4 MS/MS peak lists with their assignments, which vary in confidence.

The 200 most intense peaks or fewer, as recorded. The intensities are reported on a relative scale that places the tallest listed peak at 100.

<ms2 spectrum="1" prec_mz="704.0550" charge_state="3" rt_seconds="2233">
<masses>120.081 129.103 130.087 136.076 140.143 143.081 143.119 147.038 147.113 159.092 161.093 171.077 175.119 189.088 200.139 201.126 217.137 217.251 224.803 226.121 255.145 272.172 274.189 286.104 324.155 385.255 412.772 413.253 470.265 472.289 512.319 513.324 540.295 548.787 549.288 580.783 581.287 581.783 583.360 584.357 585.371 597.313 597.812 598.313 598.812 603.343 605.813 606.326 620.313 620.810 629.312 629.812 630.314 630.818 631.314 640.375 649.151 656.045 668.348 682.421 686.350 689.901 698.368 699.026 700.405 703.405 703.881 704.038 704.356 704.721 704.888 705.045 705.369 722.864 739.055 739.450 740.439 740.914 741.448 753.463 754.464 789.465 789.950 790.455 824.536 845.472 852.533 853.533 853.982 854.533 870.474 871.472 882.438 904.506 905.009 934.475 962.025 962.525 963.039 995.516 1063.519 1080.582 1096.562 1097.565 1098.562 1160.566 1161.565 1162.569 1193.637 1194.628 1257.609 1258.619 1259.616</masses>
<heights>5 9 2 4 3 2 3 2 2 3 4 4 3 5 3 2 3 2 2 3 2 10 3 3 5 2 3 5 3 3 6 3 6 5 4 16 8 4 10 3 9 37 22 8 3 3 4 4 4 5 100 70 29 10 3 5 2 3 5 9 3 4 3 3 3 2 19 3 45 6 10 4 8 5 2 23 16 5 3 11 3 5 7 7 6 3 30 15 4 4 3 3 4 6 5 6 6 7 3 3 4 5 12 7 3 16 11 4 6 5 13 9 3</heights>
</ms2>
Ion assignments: 175.119 (y1 +R), 272.172 (y2 +P), 385.255 (y3 +I), 472.289 (y4 +S), 585.371 (y5 +L), 700.405 (y6 +D), 934.475 (y8 +SM[Oxidation]), 1063.519 (y9 +E), 1160.566 (y10 +P), 580.783 (y10(2+)), 1257.609 (y11 +P), 629.312 (y11(2+)), 413.253 (b5), 512.319 (b6 +V), 583.360 (b7 +A), 682.421 (b8 +V), 739.450 (b9 +G), 852.533 (b10 +L), 255.145 (y2-NH3), 870.474 (y8-CH4SO), 1096.562 (y10-CH4SO), 548.787 (y10-CH4SO(2+)), 597.313 (y11-CH4SO(2+)), 620.313 (y11-H2O(2+)), 620.810 (y11-NH3(2+)), 824.536 (a10), 201.126 (internal LS), 324.155 (internal PPE), 513.324 (b6 M+1), 549.288 (y10-CH4SO(2+) M+1), 581.287 (y10(2+) M+1), 597.812 (y11-CH4SO(2+) M+1), 598.313 (y11-CH4SO(2+) M+2), 598.812 (y11-CH4SO(2+) M+3), 629.812 (y11(2+) M+1), 630.314 (y11(2+) M+2), 630.818 (y11(2+) M+3), 853.533 (b10 M+1), 854.533 (b10 M+2), 871.472 (y8-CH4SO M+1), 1097.565 (y10-CH4SO M+1), 1098.562 (y10-CH4SO M+2), 1161.565 (y10 M+1), 1162.569 (y10 M+2), 1258.619 (y11 M+1), 1259.616 (y11 M+2)
Assignment: AGGKVVAVGLPPESM[Oxidation]DLSIPR with an M+1 precursor 0.99
Molecular formula: C92H157N25O29S

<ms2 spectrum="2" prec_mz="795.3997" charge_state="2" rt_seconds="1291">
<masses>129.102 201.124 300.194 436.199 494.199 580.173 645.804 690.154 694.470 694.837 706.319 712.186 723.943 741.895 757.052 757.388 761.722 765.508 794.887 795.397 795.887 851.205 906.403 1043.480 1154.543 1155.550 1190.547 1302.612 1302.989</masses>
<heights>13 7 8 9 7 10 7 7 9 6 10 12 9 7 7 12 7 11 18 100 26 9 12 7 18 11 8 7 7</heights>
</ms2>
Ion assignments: 906.403 (y8), 1043.480 (y9 +H), 1190.547 (y10 +F), 694.837 (y12(2+) +VV), 201.124 (b2 +TV), 300.194 (b3 +V)
Assignment: TVVVFHSGYGHTER with an M+1 precursor 0.90
Molecular formula: C71H105N21O21

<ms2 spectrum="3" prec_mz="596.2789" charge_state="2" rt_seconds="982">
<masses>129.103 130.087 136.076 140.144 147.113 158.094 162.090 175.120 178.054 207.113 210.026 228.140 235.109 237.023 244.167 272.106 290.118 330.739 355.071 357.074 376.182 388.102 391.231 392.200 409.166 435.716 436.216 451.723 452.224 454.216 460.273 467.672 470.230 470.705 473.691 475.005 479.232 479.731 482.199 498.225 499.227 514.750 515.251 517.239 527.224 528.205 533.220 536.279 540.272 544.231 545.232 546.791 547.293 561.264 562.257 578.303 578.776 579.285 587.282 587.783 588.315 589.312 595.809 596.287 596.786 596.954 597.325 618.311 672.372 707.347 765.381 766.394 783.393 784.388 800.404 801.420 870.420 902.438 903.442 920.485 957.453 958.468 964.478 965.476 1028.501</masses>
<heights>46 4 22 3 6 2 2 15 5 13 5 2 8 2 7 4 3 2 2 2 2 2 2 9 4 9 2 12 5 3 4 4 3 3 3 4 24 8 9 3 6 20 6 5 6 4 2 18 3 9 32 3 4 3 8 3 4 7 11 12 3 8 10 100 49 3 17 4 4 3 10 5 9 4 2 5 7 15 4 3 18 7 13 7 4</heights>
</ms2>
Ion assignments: 175.120 (y1 +R), 460.273 (y3 +WV), 589.312 (y4 +E), 783.393 (y5 +H[Carbamidomethyl]), 392.200 (y5(2+)), 870.420 (y6 +S), 435.716 (y6(2+)), 957.453 (y7 +S), 479.232 (y7(2+)), 1028.501 (y8 +A), 514.750 (y8(2+)), 235.109 (b2 +YA), 158.094 (y1-NH3), 765.381 (y5-H2O), 470.230 (y7-H2O(2+)), 207.113 (a2), 587.282 (parent-H2O(2+)), 596.287 (parent(2+)), 136.076 (imm(Y)), 436.216 (y6(2+) M+1), 479.731 (y7(2+) M+1), 515.251 (y8(2+) M+1), 587.783 (parent-H2O(2+) M+1), 596.786 (parent(2+) M+1)
Assignment: YASSH[Carbamidomethyl]EWVR 0.75; or none of these 0.25

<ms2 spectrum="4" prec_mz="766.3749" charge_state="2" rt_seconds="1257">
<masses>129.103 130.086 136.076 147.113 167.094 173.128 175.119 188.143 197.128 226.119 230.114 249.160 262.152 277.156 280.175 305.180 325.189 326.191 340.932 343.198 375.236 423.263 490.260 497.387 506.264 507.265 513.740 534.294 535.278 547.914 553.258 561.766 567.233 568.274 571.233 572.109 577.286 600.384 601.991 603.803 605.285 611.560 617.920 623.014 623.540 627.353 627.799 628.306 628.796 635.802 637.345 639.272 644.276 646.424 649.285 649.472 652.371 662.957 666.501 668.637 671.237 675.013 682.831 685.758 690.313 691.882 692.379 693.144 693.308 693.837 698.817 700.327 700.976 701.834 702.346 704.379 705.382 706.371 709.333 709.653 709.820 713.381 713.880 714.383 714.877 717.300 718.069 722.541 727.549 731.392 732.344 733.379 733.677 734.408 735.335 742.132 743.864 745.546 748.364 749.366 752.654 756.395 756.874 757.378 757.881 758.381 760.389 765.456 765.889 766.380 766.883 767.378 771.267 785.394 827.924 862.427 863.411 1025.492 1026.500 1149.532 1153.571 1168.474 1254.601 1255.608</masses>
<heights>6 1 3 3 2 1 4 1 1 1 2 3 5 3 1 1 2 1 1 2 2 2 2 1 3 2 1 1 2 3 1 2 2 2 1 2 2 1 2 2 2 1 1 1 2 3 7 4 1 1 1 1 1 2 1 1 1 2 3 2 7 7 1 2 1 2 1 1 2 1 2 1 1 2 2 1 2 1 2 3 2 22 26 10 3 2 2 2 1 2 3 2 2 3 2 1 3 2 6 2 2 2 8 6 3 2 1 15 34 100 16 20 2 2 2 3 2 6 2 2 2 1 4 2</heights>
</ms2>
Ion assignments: 175.119 (y1 +R), 375.236 (y3 +SI), 490.260 (y4 +D), 605.285 (y5 +D), 733.379 (y6 +K), 862.427 (y7 +E), 1025.492 (y8 +Y), 1153.571 (y9 +Q), 577.286 (y9(2+)), 1254.601 (y10 +T), 627.799 (y10(2+)), 709.333 (y11(2+) +Y), 277.156 (b2 +LY), 506.264 (b4 +TQ), 568.274 (y9-H2O(2+)), 700.327 (y11-H2O(2+)), 249.160 (a2), 756.874 (parent-H2O(2+)), 136.076 (imm(Y)), 507.265 (b4 M+1), 628.306 (y10(2+) M+1), 757.378 (parent-H2O(2+) M+1), 757.881 (parent-H2O(2+) M+2), 758.381 (parent-H2O(2+) M+3), 1026.500 (y8 M+1), 1255.608 (y10 M+1)
Assignment: LYTQYEKDDSIR with an M+1 precursor 0.99
Molecular formula: C67H103N17O24

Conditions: For digestion, trypsin was used. Which instrument and fragmentation? LTQ Orbitrap Elite and HCD.